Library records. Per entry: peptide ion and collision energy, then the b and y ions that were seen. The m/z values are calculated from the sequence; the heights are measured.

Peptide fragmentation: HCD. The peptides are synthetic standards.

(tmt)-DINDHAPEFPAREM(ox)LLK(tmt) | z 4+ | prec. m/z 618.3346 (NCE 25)
BEGIN PEAKS
(376.276, 20) y1,
(412.709, 480) b5(2+),
(448.227, 679) b6(2+),
(489.360, 10) y2,
(525.964, 180) y11(3+),
(549.643, 40) y12(3+),
(561.275, 20) b8(2+),
(572.324, 10) b3,
(595.329, 30) y13(3+),
(601.860, 70) y8(2+),
(634.809, 10) b9(2+),
(675.394, 70) y9(2+),
(687.351, 130) b4,
(739.916, 40) y10(2+),
(788.442, 999) y11(2+),
(823.961, 100) y12(2+),
(895.447, 90) b6
END PEAKS

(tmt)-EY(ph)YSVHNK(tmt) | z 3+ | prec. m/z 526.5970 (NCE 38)
BEGIN PEAKS
(314.192, 330) y3(2+),
(376.276, 320) y1,
(490.319, 999) y2,
(544.736, 100) b6(2+),
(601.758, 120) b7(2+),
(627.378, 260) y3,
(726.446, 40) y4
END PEAKS

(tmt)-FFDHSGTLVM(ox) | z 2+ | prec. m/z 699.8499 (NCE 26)
BEGIN PEAKS
(166.053, 180) y1,
(265.122, 230) y2,
(377.239, 10) b1,
(378.206, 60) y3,
(432.216, 40) b5(2+),
(460.727, 50) b6(2+),
(479.253, 20) y4,
(511.251, 440) b7(2+),
(567.793, 809) b8(2+),
(617.327, 999) b9(2+),
(623.307, 40) y6,
(639.334, 140) b3,
(760.366, 30) y7,
(776.393, 170) b4,
(863.425, 90) b5,
(920.446, 60) b6,
(1021.494, 130) b7,
(1134.578, 260) b8,
(1233.646, 90) b9
END PEAKS

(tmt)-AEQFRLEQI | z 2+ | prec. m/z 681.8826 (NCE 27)
BEGIN PEAKS
(260.160, 140) y2,
(301.207, 140) b1,
(430.250, 320) b2,
(431.243, 260) b5(2+),
(487.785, 110) b6(2+),
(552.306, 999) b7(2+),
(558.308, 140) b3,
(616.335, 609) b8(2+),
(705.377, 60) b4,
(805.457, 60) y6,
(933.515, 160) y7,
(1062.558, 100) y8
END PEAKS

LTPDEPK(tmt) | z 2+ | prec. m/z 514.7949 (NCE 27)
BEGIN PEAKS
(215.139, 40) b2,
(376.276, 10) y1,
(407.729, 999) y5(2+),
(458.253, 40) y6(2+),
(473.328, 170) y2,
(602.371, 30) y3,
(717.398, 20) y4,
(814.451, 70) y5
END PEAKS

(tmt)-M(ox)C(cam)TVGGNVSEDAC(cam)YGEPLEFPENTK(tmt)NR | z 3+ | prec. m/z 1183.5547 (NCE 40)
BEGIN PEAKS
(175.119, 210) y1,
(289.162, 70) y2,
(377.206, 110) b1,
(431.259, 90) y5(2+),
(537.236, 40) b2,
(544.307, 270) y7(2+),
(617.841, 210) y8(2+),
(638.284, 170) b3,
(646.420, 50) y3,
(682.362, 100) y9(2+),
(737.352, 400) b4,
(738.904, 50) y10(2+),
(747.467, 40) y4,
(787.430, 500) y11(2+),
(794.374, 120) b5,
(851.395, 130) b6,
(851.952, 30) y12(2+),
(861.510, 200) y5,
(880.462, 40) y13(2+),
(965.438, 470) b7,
(990.553, 80) y6,
(1064.507, 180) b8,
(1077.528, 70) y16(2+),
(1087.606, 999) y7,
(1151.539, 80) b9,
(1234.674, 490) y8,
(1363.717, 160) y9,
(1395.608, 50) b11,
(1476.801, 60) y10,
(1573.854, 380) y11,
(1759.918, 60) y13
END PEAKS

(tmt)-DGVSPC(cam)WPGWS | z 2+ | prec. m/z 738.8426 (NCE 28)
BEGIN PEAKS
(292.129, 160) y2,
(345.197, 10) b1,
(349.151, 30) y3,
(446.203, 879) y4,
(501.287, 110) b3,
(588.319, 290) b4,
(632.283, 70) y5,
(845.402, 400) b6,
(889.366, 30) y7,
(1031.482, 999) b7,
(1185.556, 220) b9
END PEAKS

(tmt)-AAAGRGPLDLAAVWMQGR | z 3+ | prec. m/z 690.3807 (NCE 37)
BEGIN PEAKS
(175.119, 150) y1,
(232.140, 30) y2,
(301.207, 70) b1,
(328.706, 160) b5(2+),
(360.199, 40) y3,
(372.244, 50) b2,
(443.282, 40) b3,
(462.285, 30) b8(2+),
(491.239, 80) y4,
(500.303, 50) b4,
(519.798, 999) b9(2+),
(576.340, 30) b10(2+),
(611.859, 120) b11(2+),
(647.377, 330) b12(2+),
(677.319, 140) y5,
(696.912, 380) b13(2+),
(776.387, 70) y6,
(789.951, 130) b14(2+),
(847.424, 150) y7,
(849.449, 40) y16(2+),
(855.472, 40) b15(2+),
(884.967, 60) y17(2+),
(918.461, 150) y8,
(948.012, 40) b17(2+),
(1031.546, 320) y9,
(1146.572, 60) y10,
(1413.731, 30) y13
END PEAKS

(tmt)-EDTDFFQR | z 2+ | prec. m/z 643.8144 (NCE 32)
BEGIN PEAKS
(175.119, 430) y1,
(303.178, 40) y2,
(359.213, 110) b1,
(450.246, 40) y3,
(474.240, 340) b2,
(575.287, 50) b3,
(597.314, 809) y4,
(690.314, 999) b4,
(712.341, 40) y5,
(813.389, 300) y6,
(837.383, 460) b5,
(928.416, 140) y7,
(984.451, 270) b6,
(1112.510, 150) b7
END PEAKS

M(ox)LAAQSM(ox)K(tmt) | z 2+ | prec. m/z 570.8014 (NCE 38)
BEGIN PEAKS
(261.127, 999) b2,
(332.164, 839) b3,
(369.704, 40) y4(2+),
(376.276, 380) y1,
(403.201, 130) b4,
(523.311, 190) y2,
(610.343, 579) y3,
(738.402, 340) y4,
(809.439, 420) y5,
(880.476, 230) y6
END PEAKS

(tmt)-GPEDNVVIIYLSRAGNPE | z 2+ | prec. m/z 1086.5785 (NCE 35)
BEGIN PEAKS
(245.113, 410) y2,
(287.192, 390) b1,
(359.156, 30) y3,
(384.244, 30) b2,
(487.215, 10) y5,
(513.287, 240) b3,
(628.314, 999) b4,
(643.316, 50) y6,
(730.348, 110) y7,
(742.357, 350) b5,
(841.425, 380) b6,
(878.993, 30) b14(2+),
(907.504, 50) b15(2+),
(940.494, 420) b7,
(943.486, 10) y17(2+),
(964.526, 260) b16(2+),
(1006.495, 230) y9,
(1013.052, 50) b17(2+),
(1053.578, 300) b8,
(1119.579, 200) y10,
(1166.662, 180) b9,
(1232.663, 230) y11,
(1329.725, 70) b10,
(1331.732, 190) y12,
(1430.800, 60) y13,
(1442.809, 20) b11,
(1544.843, 180) y14,
(1659.870, 30) y15
END PEAKS

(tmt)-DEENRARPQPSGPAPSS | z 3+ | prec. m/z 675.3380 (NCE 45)
BEGIN PEAKS
(106.050, 60) y1,
(193.082, 330) y2,
(290.135, 999) y3,
(345.197, 460) b1,
(361.172, 20) y4,
(437.217, 110) b5(2+),
(458.225, 20) y5,
(472.735, 30) b6(2+),
(474.240, 320) b2,
(515.246, 20) y6,
(550.786, 60) b7(2+),
(576.294, 40) y12(2+),
(599.312, 180) b8(2+),
(603.282, 280) b3,
(663.342, 90) b9(2+),
(699.331, 60) y8,
(711.366, 110) y14(2+),
(711.868, 90) b10(2+),
(717.325, 100) b4,
(755.384, 120) b11(2+),
(775.887, 549) y15(2+),
(783.895, 170) b12(2+),
(832.421, 250) b13(2+),
(840.408, 40) y16(2+),
(867.940, 80) b14(2+),
(873.426, 40) b5,
(944.464, 30) b6,
(1151.580, 40) y12
END PEAKS

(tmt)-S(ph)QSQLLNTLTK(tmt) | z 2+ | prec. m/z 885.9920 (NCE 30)
BEGIN PEAKS
(376.276, 999) y1,
(397.169, 500) b1,
(477.323, 789) y2,
(525.227, 60) b2,
(590.407, 390) y3,
(612.259, 70) b3,
(691.455, 440) y4,
(740.318, 150) b4,
(805.498, 849) y5,
(853.402, 360) b5,
(918.582, 629) y6,
(966.486, 240) b6,
(1031.666, 360) y7,
(1080.529, 120) b7,
(1159.725, 180) y8,
(1246.757, 220) y9,
(1374.815, 230) y10
END PEAKS